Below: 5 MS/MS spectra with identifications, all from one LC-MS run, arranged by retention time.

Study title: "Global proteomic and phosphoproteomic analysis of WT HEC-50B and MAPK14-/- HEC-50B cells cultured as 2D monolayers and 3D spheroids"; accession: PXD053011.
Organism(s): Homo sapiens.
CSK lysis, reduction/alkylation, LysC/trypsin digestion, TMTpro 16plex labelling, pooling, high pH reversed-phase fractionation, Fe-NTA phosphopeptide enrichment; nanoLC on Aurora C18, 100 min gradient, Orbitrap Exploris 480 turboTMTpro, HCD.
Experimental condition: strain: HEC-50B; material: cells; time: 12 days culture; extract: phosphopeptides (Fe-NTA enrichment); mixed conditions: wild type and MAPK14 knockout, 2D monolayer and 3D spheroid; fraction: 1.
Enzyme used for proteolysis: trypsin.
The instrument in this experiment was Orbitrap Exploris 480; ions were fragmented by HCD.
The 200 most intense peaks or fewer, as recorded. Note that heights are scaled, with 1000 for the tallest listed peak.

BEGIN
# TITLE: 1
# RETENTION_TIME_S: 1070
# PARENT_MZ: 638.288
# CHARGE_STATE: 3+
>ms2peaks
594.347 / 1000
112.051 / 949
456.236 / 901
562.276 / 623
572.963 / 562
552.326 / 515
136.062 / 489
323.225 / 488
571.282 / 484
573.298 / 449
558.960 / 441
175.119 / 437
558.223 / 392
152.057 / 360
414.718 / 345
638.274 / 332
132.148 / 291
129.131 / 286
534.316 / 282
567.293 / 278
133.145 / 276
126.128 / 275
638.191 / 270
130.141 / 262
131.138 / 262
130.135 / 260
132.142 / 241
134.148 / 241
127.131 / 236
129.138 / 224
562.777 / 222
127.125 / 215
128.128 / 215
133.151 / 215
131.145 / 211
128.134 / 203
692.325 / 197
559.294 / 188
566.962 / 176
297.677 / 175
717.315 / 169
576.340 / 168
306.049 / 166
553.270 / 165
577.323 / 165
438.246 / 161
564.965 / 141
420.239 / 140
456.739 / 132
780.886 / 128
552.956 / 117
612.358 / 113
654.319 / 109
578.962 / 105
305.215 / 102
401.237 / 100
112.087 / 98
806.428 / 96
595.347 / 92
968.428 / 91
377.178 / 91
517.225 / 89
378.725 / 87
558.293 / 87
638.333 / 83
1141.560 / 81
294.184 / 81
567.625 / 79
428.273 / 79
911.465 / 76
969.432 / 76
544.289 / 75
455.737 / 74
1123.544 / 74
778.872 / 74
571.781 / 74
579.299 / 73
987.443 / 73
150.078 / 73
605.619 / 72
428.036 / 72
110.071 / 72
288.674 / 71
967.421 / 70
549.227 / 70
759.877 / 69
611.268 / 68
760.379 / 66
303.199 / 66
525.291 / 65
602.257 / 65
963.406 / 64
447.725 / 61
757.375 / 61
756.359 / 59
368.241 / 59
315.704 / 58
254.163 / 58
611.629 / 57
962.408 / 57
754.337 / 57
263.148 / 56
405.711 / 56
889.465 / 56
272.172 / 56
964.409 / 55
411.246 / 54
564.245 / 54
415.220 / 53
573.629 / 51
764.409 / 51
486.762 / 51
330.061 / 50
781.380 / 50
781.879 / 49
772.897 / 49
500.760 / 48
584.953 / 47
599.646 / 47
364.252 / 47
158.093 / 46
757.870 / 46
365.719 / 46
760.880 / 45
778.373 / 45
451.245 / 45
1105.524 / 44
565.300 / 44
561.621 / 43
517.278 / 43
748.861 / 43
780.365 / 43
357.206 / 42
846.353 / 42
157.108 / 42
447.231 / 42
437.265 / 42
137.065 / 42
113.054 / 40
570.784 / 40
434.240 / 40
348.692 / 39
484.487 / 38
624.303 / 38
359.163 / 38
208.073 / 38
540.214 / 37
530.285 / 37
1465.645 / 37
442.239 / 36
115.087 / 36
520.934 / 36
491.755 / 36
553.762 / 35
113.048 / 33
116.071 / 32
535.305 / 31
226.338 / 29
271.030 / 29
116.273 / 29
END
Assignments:
mz,ion
175.119,y1 +R
428.273,y3 +PR
692.325,y5 +PS(+79.97)
420.239,b1 +(+304.21)-D
576.340,b2 +R
288.674,b2²⁺
357.206,b3²⁺ +H
414.718,b4²⁺ +D
611.268,b7²⁺ +T(+79.97)PD
157.108,y1-H2O
158.093,y1-NH3
411.246,y3-NH3
594.347,y5-H3PO4
297.677,y5-H3PO4²⁺
806.428,y7-H3PO4
987.443,y8-H3PO4
348.692,b3-NH3²⁺
405.711,b4-H2O²⁺
911.465,b5-H3PO4
456.236,b5-H3PO4²⁺
1123.544,b7-H3PO4
562.276,b7-H3PO4²⁺
602.257,b7-H2O²⁺
605.619,precursor-H3PO4³⁺
110.071,immonium H
112.087,immonium R-NH3
305.215,tag ion
126.128,reporter
127.125,reporter
127.131,reporter
128.128,reporter
128.134,reporter
129.131,reporter
129.138,reporter
130.135,reporter
130.141,reporter
131.138,reporter
131.145,reporter
132.142,reporter
132.148,reporter
133.145,reporter
133.151,reporter
134.148,reporter
415.220,b4²⁺ 13C
456.739,b5-H3PO4²⁺ 13C
562.777,b7-H3PO4²⁺ 13C
595.347,y5-H3PO4 13C
Possible peptides:
  (+304.21)-DRHDT(+79.97)PDPS(+79.97)PRR | high
Mods: a TMTpro tag on the N-terminus, phosphorylation on T5 and phosphorylation on S9

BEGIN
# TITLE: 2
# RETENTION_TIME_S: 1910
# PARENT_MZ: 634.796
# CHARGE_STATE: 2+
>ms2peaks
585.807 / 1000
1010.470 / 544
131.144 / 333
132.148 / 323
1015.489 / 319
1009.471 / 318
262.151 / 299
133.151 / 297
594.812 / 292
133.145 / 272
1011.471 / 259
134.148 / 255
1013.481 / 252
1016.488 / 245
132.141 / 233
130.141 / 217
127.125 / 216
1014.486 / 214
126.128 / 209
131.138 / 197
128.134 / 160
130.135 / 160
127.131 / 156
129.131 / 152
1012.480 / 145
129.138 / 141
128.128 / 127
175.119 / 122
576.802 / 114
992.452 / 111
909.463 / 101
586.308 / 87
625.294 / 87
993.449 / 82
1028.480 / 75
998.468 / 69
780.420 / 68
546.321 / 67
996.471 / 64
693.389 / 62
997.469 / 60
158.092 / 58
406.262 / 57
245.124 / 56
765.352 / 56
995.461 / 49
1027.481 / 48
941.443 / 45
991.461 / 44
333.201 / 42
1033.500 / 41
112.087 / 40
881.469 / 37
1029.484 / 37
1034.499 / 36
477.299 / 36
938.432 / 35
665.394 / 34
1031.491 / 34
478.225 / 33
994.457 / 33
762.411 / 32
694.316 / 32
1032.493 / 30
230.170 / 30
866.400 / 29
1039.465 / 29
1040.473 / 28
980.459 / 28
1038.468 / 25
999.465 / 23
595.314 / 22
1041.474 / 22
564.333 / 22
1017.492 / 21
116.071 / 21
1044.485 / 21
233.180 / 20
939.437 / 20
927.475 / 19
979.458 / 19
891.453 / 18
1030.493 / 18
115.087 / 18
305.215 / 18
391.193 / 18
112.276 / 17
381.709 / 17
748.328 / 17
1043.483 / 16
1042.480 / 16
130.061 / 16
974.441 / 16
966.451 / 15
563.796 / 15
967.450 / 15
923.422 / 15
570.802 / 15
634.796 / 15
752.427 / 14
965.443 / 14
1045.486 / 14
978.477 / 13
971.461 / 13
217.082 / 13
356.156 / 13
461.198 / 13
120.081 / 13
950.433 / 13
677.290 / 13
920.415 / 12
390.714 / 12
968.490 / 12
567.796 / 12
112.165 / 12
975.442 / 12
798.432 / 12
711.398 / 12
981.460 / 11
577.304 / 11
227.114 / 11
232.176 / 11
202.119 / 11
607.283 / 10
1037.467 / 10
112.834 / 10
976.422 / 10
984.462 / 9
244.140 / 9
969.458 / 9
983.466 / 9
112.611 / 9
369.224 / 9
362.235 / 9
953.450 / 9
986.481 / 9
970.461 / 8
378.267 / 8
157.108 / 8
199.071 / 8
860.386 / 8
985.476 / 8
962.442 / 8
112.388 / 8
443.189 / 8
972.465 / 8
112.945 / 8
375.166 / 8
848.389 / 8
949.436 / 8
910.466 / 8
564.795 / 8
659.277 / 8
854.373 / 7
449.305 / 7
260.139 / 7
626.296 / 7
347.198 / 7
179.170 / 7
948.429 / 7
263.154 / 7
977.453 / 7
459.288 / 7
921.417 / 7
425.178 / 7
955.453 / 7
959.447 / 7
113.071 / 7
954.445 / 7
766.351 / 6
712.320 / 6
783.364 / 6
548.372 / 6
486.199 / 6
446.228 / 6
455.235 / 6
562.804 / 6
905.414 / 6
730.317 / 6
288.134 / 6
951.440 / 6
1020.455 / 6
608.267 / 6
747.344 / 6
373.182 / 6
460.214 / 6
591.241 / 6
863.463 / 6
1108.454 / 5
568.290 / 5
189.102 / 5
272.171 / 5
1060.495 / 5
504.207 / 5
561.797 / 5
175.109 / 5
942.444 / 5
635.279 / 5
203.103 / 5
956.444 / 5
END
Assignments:
mz,ion
175.119,y1 +R
262.151,y2 +S
391.193,y3 +E
478.225,y4 +S
625.294,y5 +F
406.262,b1 +(+304.21)-T
477.299,b2 +A
157.108,y1-H2O
158.092,y1-NH3
244.140,y2-H2O
245.124,y2-NH3
373.182,y3-H2O
460.214,y4-H2O
461.198,y4-NH3
607.283,y5-H2O
608.267,y5-NH3
694.316,y6-H3PO4
765.352,y7-H3PO4
459.288,b2-H2O
546.321,b3-H3PO4
693.389,b4-H3PO4
780.420,b5-H3PO4
860.386,b5-H2O
909.463,b6-H3PO4
378.267,a1
449.305,a2
585.807,precursor-H3PO4²⁺
634.796,precursor²⁺
112.087,immonium R-NH3
120.081,immonium F
305.215,tag ion
126.128,reporter
127.125,reporter
127.131,reporter
128.128,reporter
128.134,reporter
129.131,reporter
129.138,reporter
130.135,reporter
130.141,reporter
131.138,reporter
131.144,reporter
132.141,reporter
132.148,reporter
133.145,reporter
133.151,reporter
134.148,reporter
263.154,y2 13C
586.308,precursor-H3PO4²⁺ 13C
626.296,y5 13C
766.351,y7-H3PO4 13C
910.466,b6-H3PO4 13C
Possible peptides:
  (+304.21)-TAS(+79.97)FSESR | very high
Mods: a TMTpro tag on the N-terminus and phosphorylation on S3

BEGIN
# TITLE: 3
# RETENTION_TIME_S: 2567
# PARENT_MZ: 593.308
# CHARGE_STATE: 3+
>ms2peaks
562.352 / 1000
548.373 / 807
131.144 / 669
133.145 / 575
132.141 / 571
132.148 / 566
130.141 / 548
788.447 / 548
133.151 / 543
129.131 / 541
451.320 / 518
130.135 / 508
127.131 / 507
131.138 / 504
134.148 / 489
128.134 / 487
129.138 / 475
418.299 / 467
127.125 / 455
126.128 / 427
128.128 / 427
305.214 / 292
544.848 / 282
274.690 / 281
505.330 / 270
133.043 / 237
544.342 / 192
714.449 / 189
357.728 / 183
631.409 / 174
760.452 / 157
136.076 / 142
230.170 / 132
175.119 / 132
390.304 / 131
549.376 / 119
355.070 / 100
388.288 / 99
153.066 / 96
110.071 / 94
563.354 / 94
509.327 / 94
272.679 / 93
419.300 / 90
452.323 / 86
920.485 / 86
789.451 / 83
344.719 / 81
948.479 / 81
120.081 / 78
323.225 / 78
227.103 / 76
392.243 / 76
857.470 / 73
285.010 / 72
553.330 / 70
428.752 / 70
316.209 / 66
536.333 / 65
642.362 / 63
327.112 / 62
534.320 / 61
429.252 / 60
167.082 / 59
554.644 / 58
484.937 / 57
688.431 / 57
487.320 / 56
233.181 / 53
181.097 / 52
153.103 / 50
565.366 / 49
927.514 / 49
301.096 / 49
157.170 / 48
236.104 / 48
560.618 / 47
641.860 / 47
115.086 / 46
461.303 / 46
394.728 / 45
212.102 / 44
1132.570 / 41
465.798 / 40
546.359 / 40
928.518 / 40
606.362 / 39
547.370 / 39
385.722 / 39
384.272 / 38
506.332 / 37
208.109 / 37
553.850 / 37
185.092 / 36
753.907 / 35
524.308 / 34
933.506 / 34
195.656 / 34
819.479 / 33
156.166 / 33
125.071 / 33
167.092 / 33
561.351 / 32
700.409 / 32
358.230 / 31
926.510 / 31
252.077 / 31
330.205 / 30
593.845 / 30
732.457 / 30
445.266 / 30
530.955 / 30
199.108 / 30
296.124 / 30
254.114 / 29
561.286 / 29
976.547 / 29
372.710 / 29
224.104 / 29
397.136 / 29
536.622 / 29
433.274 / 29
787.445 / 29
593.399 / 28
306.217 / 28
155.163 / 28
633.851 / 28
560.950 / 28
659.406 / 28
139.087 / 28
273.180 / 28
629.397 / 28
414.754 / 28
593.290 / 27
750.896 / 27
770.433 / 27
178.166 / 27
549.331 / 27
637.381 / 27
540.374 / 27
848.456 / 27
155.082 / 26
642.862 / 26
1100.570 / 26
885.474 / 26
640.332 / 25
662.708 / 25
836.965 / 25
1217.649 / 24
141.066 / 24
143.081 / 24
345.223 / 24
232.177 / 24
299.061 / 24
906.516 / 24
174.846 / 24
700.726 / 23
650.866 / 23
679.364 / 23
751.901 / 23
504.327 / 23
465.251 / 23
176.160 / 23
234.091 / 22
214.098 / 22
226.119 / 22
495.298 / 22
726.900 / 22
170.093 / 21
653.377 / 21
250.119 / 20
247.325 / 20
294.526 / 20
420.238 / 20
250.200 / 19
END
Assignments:
mz,ion
451.320,y1 +K(+304.21)
548.373,y2 +P
274.690,y2²⁺
418.299,b1 +(+304.21)-I
505.330,b2 +S
562.352,b3 +G
659.406,b4 +P
788.447,b5 +E
948.479,b6 +C(+57.02)
631.409,y3-H3PO4
316.209,y3-H3PO4²⁺
732.457,y4-H3PO4
487.320,b2-H2O
544.342,b3-H2O
770.433,b5-H2O
1132.570,b8-H3PO4
390.304,a1
760.452,a5
920.485,a6
155.082,GP internal
199.108,PE-CO internal
227.103,PE internal
133.043,immonium C(cam)
305.214,tag ion
126.128,reporter
127.125,reporter
127.131,reporter
128.128,reporter
128.134,reporter
129.131,reporter
129.138,reporter
130.135,reporter
130.141,reporter
131.138,reporter
131.144,reporter
132.141,reporter
132.148,reporter
133.145,reporter
133.151,reporter
134.148,reporter
306.217,tag ion 13C
419.300,b1 13C
452.323,y1 13C
506.332,b2 13C
549.376,y2 13C
563.354,b3 13C
789.451,b5 13C
Possible peptides:
  (+304.21)-ISGPEC(+57.02)TT(+79.97)PK(+304.21) | very high
Mods: a TMTpro tag on the N-terminus, carbamidomethylation on C6, phosphorylation on T8 and a TMTpro tag on K10

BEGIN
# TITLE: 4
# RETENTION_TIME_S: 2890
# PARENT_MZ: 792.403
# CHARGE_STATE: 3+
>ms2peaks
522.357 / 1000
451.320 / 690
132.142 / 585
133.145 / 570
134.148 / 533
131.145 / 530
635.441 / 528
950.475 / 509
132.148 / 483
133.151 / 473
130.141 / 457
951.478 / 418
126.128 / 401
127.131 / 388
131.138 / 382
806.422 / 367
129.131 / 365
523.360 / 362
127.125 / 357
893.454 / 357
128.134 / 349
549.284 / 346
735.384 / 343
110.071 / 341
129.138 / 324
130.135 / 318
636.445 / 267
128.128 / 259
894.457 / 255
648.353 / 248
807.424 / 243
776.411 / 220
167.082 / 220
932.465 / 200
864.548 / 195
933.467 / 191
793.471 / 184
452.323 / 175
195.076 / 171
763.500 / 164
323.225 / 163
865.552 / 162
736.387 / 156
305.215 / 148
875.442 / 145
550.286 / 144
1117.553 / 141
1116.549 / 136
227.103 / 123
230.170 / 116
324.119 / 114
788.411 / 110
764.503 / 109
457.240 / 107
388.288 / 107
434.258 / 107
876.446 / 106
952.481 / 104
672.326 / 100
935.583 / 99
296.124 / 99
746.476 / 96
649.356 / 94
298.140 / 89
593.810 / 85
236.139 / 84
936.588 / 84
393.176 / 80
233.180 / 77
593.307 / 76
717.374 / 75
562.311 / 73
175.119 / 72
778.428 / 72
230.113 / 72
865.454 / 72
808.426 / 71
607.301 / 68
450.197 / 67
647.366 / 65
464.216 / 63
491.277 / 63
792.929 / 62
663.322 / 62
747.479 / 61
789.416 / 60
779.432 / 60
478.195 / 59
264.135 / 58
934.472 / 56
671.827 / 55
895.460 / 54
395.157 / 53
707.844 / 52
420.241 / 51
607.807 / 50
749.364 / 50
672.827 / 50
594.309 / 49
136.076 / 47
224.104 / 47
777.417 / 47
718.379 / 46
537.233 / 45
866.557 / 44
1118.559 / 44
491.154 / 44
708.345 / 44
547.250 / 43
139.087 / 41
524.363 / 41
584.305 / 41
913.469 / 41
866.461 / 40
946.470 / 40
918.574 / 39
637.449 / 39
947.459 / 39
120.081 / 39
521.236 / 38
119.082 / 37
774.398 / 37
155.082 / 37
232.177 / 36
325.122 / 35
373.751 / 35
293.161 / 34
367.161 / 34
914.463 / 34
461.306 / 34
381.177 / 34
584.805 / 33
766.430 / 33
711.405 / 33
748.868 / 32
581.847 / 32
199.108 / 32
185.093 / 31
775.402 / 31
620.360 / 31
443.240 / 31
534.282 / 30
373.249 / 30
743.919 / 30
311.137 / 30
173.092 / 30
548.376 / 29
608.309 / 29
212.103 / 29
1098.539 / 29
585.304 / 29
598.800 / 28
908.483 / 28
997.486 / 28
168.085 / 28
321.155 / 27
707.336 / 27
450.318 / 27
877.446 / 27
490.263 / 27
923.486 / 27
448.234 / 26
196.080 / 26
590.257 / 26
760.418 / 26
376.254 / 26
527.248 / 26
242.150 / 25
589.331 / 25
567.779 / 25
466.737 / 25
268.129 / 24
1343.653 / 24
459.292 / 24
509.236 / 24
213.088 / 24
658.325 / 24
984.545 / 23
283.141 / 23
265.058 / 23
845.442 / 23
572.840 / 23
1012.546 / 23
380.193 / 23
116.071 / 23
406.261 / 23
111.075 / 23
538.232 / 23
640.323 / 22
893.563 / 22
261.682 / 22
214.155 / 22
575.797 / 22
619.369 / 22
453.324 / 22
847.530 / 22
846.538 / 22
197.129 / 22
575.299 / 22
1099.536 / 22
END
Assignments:
mz,ion
451.320,y1 +K(+304.21)
522.357,y2 +A
261.682,y2²⁺
635.441,y3 +L
763.500,y4 +Q
864.548,y5 +T
935.583,y6 +A
434.258,b1 +(+304.21)-E
549.284,b2 +D
648.353,b3 +V
735.384,b4 +S
806.422,b5 +A
893.454,b6 +S
950.475,b7 +G
746.476,y4-NH3
846.538,y5-H2O
459.292,y6-H2O²⁺
717.374,b4-H2O
788.411,b5-H2O
875.442,b6-H2O
932.465,b7-H2O
1116.549,b9-H3PO4
406.261,a1
620.360,a3
778.428,a5
865.454,a6
155.082,GP internal
173.092,AT internal
199.108,PE-CO internal
212.103,TQ-H2O internal
214.155,QL-CO internal
227.103,PE internal
230.113,TQ internal
242.150,QL internal
265.058,PS(+79.97) internal
298.140,PEA internal
491.154,PS(+79.97)PE internal
527.248,PEATQ internal
305.215,tag ion
126.128,reporter
127.125,reporter
127.131,reporter
128.128,reporter
128.134,reporter
129.131,reporter
129.138,reporter
130.135,reporter
130.141,reporter
131.138,reporter
131.145,reporter
132.142,reporter
132.148,reporter
133.145,reporter
133.151,reporter
134.148,reporter
452.323,y1 13C
453.324,y1 13C2
523.360,y2 13C
524.363,y2 13C2
550.286,b2 13C
636.445,y3 13C
637.449,y3 13C2
649.356,b3 13C
718.379,b4-H2O 13C
736.387,b4 13C
747.479,y4-NH3 13C
764.503,y4 13C
779.432,a5 13C
789.416,b5-H2O 13C
807.424,b5 13C
808.426,b5 13C2
865.552,y5 13C
866.461,a6 13C
866.557,y5 13C2
876.446,b6-H2O 13C
877.446,b6-H2O 13C2
894.457,b6 13C
895.460,b6 13C2
933.467,b7-H2O 13C
934.472,b7-H2O 13C2
936.588,y6 13C
951.478,b7 13C
952.481,b7 13C2
1117.553,b9-H3PO4 13C
1118.559,b9-H3PO4 13C2
Possible peptides:
  (+304.21)-EDVSASGPS(+79.97)PEATQLAK(+304.21) | very high
Mods: a TMTpro tag on the N-terminus, phosphorylation on S9 and a TMTpro tag on K17

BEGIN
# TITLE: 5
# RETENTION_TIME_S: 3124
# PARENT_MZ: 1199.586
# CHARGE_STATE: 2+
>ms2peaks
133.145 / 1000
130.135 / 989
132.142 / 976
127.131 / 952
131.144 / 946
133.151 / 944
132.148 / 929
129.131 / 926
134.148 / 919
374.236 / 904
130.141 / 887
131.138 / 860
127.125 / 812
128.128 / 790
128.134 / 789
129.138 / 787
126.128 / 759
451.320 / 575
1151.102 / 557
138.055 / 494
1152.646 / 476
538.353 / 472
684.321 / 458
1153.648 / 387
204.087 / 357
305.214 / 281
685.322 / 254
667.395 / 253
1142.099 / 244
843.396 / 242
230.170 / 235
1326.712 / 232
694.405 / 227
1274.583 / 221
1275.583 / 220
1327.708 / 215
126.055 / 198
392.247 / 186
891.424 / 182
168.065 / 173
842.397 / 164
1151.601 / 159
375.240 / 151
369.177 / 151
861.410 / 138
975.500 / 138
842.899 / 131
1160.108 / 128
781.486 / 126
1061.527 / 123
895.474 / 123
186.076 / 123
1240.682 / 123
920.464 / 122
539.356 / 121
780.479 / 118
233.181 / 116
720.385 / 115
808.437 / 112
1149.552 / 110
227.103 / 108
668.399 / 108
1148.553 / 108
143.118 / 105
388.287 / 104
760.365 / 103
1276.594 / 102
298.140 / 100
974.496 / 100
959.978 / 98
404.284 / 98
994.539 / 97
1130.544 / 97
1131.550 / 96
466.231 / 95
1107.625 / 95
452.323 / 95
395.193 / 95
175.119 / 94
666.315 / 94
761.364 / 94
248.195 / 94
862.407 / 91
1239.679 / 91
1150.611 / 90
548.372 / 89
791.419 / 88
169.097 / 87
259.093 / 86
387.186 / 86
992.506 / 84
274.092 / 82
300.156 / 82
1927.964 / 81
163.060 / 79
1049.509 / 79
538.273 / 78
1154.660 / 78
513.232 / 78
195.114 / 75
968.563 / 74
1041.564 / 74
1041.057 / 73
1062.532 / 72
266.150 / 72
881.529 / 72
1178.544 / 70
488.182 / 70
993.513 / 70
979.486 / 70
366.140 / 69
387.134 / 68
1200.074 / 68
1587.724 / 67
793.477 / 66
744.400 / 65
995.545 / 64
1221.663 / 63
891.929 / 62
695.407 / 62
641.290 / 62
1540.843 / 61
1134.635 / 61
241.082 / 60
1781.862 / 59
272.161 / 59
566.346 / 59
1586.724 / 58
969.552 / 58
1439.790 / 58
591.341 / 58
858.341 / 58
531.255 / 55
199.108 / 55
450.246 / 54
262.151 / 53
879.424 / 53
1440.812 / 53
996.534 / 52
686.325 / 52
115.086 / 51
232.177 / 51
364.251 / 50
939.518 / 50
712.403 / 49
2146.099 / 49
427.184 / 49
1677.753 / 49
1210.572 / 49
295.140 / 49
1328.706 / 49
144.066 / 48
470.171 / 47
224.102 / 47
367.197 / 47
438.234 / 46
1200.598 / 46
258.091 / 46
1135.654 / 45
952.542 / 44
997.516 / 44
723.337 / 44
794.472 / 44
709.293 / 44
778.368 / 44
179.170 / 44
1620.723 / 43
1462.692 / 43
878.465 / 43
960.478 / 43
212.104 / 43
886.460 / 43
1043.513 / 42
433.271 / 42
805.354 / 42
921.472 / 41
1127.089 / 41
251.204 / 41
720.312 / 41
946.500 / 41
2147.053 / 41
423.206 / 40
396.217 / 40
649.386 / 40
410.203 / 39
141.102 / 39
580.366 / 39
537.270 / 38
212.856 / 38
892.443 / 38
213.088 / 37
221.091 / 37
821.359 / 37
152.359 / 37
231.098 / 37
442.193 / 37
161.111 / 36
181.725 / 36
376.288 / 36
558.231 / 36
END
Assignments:
mz,ion
451.320,y1 +K(+304.21)
538.353,y2 +S
667.395,y3 +E
780.479,y4 +L
881.529,y5 +T
968.563,y6 +S
1152.646,y8 +PS
1239.679,y9 +S
1326.712,y10 +S
1439.790,y11 +I
1540.843,y12 +T
858.341,b4
649.386,y3-H2O
1134.635,y8-H2O
1221.663,y9-H2O
760.365,b4-H3PO4
861.410,b5-H3PO4
974.496,b6-H3PO4
1061.527,b7-H3PO4
1148.553,b8-H3PO4
1150.611,precursor-H3PO4²⁺
387.134,PC(+57.02)E internal
488.182,PC(+57.02)ET internal
305.214,tag ion
126.128,reporter
127.125,reporter
127.131,reporter
128.128,reporter
128.134,reporter
129.131,reporter
129.138,reporter
130.135,reporter
130.141,reporter
131.138,reporter
131.144,reporter
132.142,reporter
132.148,reporter
133.145,reporter
133.151,reporter
134.148,reporter
452.323,y1 13C
539.356,y2 13C
668.399,y3 13C
761.364,b4-H3PO4 13C
862.407,b5-H3PO4 13C
1062.532,b7-H3PO4 13C
1149.552,b8-H3PO4 13C
1153.648,y8 13C
1154.660,y8 13C2
1240.682,y9 13C
1327.708,y10 13C
1328.706,y10 13C2
Possible peptides:
  (+304.21)-S(+79.97)PC(+57.02)ETISSPSSTLESK(+304.21) | very high
Mods: a TMTpro tag on the N-terminus, phosphorylation on S1, carbamidomethylation on C3 and a TMTpro tag on K16